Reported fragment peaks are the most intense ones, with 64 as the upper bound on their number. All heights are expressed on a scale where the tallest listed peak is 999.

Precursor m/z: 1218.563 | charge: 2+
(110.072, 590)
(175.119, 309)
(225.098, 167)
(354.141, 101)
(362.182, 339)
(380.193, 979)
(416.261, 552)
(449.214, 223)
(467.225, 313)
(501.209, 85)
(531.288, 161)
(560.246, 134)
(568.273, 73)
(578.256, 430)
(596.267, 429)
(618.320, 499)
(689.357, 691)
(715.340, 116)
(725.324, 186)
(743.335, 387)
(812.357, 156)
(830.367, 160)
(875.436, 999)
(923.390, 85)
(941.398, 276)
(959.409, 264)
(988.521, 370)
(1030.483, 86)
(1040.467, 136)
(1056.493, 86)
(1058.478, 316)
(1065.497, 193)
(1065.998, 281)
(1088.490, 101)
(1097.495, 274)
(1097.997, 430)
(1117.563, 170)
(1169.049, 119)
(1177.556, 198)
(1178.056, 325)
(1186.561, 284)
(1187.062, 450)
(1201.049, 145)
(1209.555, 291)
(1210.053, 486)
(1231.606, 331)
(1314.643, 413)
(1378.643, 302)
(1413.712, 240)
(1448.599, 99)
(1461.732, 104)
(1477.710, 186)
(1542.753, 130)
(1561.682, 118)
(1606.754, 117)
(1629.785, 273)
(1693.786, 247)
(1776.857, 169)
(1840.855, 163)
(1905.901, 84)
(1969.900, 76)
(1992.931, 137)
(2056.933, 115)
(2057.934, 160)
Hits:
#1 ELHSEFSEVM(ox)NEIWASDQIR, 99%
Monoisotopic mass: 2435.1063 Da; Bonds covered: 17 of 19; Species: Homo sapiens; Neutral mass: 2435.111 Da
Annotation:
(110.072, 590) [imm H]
(175.119, 309) [y1]
(225.098, 167) [internal-HS]
(354.141, 101) [internal-HSE]
(362.182, 339) [b3-H2O]
(380.193, 979) [b3]
(416.261, 552) [y3]
(449.214, 223) [b4-H2O]
(467.225, 313) [b4]
(501.209, 85) [internal-HSEF]
(531.288, 161) [y4]
(560.246, 134) [n/a]
(568.273, 73) [a5]
(578.256, 430) [b5-H2O]
(596.267, 429) [b5]
(618.320, 499) [y5]
(689.357, 691) [y6]
(715.340, 116) [a6]
(725.324, 186) [b6-H2O]
(743.335, 387) [b6]
(812.357, 156) [b7-H2O]
(830.367, 160) [b7]
(875.436, 999) [y7]
(923.390, 85) [n/a]
(941.398, 276) [b8-H2O]
(959.409, 264) [b8]
(988.521, 370) [y8]
(1030.483, 86) [a9]
(1040.467, 136) [b9-H2O]
(1056.493, 86) [n/a]
(1058.478, 316) [b9]
(1065.497, 193) [y18-CH4SO 2+]
(1065.998, 281) [y18-CH4SO 2+ isotope]
(1088.490, 101) [y18-H2O 2+]
(1097.495, 274) [y18 2+]
(1097.997, 430) [y18 2+ isotope]
(1117.563, 170) [y9]
(1169.049, 119) [n/a]
(1177.556, 198) [n/a]
(1178.056, 325) [n/a]
(1186.561, 284) [precursor-CH4SO 2+]
(1187.062, 450) [precursor-CH4SO 2+ isotope]
(1201.049, 145) [n/a]
(1209.555, 291) [precursor-H2O 2+]
(1210.053, 486) [precursor-NH3 2+]
(1231.606, 331) [y10]
(1314.643, 413) [y11-CH4SO]
(1378.643, 302) [y11]
(1413.712, 240) [y12-CH4SO]
(1448.599, 99) [b12]
(1461.732, 104) [n/a]
(1477.710, 186) [y12]
(1542.753, 130) [y13-CH4SO]
(1561.682, 118) [b13]
(1606.754, 117) [y13]
(1629.785, 273) [y14-CH4SO]
(1693.786, 247) [y14]
(1776.857, 169) [y15-CH4SO]
(1840.855, 163) [y15]
(1905.901, 84) [y16-CH4SO]
(1969.900, 76) [y16]
(1992.931, 137) [y17-CH4SO]
(2056.933, 115) [y17]
(2057.934, 160) [y17 isotope]

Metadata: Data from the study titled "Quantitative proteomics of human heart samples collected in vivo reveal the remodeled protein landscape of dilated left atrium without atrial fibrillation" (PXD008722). Species sampled: Homo sapiens. Sample conditions: material: right atrium biopsy; clinical group: mitral valve regurgitation; fraction: 6. Cleaved with trypsin. Which instrument and fragmentation? Q Exactive and HCD.